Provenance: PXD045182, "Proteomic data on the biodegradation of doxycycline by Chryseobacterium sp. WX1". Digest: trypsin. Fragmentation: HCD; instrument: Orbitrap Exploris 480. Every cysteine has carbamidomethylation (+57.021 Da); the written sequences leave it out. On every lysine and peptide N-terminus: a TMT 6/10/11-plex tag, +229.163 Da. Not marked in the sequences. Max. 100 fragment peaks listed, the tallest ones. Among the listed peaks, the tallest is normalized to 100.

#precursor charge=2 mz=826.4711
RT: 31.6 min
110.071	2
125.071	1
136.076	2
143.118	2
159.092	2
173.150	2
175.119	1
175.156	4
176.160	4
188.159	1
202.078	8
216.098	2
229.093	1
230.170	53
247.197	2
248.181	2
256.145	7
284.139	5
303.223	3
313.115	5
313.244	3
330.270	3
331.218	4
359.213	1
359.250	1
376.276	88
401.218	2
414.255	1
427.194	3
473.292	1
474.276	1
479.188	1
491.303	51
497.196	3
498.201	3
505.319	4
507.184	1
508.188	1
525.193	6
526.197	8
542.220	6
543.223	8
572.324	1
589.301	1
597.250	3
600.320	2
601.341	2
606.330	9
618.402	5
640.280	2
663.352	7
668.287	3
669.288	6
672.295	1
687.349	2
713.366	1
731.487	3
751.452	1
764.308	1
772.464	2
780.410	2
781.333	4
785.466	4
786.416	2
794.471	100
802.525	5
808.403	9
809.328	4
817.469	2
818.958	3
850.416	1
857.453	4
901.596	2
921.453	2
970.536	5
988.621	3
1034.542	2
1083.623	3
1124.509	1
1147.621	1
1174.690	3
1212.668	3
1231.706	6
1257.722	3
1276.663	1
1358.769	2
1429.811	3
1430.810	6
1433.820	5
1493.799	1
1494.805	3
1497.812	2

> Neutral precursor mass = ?
A neutral mass of 1650.928 Da follows from (m/z − 1.00728) × 2.

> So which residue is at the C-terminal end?
K (lysine).

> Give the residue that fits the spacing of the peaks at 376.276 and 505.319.
The gap equals 129.043 and corresponds to glutamate (E), which has a residue mass of 129.043.

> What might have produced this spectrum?
TM[+15.9949]GESVALLEK (99%)

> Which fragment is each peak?
  376.276 y1
  505.319 y2
  618.402 y3
  731.487 y4
  802.525 y5
  901.596 y6
  988.621 y7
  1174.690 y9
  331.218 b1
  850.416 b6
  921.453 b7
  1034.542 b8
  1147.621 b9
  1276.663 b10
  359.250 y1-NH3
  1257.722 y10-CH4SO
  414.255 b2-CH4SO
  600.320 b4-CH4SO
  687.349 b5-CH4SO
  786.416 b6-CH4SO
  857.453 b7-CH4SO
  970.536 b8-CH4SO
  1083.623 b9-CH4SO
  1212.668 b10-CH4SO
  303.223 a1
  794.471 precursor-CH4SO^2
  817.469 precursor-H2O^2
  230.170 tag ion

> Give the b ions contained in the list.
b1, b6, b7, b8, b9 and b10.

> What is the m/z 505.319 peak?
Ion y2 is the peak at m/z 505.319: the last 2 residues (EK), charge 1+.